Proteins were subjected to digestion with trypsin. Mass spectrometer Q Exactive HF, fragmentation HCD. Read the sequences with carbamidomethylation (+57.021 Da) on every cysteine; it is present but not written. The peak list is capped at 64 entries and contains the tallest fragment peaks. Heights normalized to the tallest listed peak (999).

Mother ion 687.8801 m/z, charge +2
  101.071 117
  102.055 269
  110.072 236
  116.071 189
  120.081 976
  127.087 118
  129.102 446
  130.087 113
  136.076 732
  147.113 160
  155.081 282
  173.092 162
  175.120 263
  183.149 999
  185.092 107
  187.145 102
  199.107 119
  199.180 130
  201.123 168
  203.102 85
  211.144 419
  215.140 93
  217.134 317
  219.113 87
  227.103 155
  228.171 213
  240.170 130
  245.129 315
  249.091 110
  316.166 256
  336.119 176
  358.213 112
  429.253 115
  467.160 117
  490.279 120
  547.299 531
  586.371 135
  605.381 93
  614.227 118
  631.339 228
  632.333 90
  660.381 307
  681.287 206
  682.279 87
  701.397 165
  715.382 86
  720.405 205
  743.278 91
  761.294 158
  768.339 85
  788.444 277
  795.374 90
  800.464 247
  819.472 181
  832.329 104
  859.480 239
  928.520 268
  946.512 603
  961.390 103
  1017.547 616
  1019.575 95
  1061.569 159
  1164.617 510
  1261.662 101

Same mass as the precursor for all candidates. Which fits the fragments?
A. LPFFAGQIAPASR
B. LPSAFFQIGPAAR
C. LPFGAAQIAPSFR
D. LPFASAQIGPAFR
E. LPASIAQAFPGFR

D (LPFASAQIGPAFR).

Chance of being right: 99%
Ion assignments:
- imm(Q), 101.071
- imm(F), 120.081
- internal-GP-CO, 127.087
- internal-GP, 155.081
- y1, 175.120
- a2, 183.149
- b2, 211.144
- internal-PF-CO, 217.134
- internal-FA, 219.113
- internal-PF, 245.129
- internal-PFA, 316.166
- b3, 358.213
- b4, 429.253
- y4, 490.279
- y5, 547.299
- y12++, 631.339
- y6, 660.381
- b7, 715.382
- y7, 788.444
- y8, 859.480
- y9, 946.512
- y10, 1017.547
- y11, 1164.617
- y12, 1261.662